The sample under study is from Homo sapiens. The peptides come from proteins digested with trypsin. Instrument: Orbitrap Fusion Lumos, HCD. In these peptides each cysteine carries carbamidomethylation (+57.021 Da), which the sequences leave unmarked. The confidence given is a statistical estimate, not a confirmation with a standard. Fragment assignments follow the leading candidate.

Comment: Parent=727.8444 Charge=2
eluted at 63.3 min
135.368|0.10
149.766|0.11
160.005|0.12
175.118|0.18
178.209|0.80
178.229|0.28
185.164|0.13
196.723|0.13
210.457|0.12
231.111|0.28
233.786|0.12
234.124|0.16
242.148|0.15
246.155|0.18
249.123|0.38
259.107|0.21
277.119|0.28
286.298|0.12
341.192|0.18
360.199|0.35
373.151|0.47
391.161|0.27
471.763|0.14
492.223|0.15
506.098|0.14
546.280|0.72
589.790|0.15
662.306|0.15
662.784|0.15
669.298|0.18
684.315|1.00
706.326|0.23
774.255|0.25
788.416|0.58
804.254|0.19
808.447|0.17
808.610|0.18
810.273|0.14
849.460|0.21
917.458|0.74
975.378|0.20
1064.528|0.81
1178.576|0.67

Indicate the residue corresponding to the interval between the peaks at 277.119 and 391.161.
The spacing comes out at 114.042. That corresponds to asparagine (N), residue mass 114.043.

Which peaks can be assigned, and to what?
175.118 y1, 246.155 y2, 249.123 a2, 259.107 b2-H2O, 277.119 b2, 360.199 y3, 373.151 b3-H2O, 391.161 b3, 546.280 y4, 589.790 y8^2+, 788.416 y5, 917.458 y6, 1064.528 y7, 1178.576 y8

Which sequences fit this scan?
EFNFEK(+114.04)WNAR
Estimated probability: 99%

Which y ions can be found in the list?
y1, y2, y3, y4, y5, y6, y7 and y8.

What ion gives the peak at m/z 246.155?
At m/z 246.155: y2, corresponding to the last 2 residues (AR), charge 1+.

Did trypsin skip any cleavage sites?
Missed cleavages: none.

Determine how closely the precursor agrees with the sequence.
Taking 727.8442 as the calculated m/z, the error equals +0.3 ppm.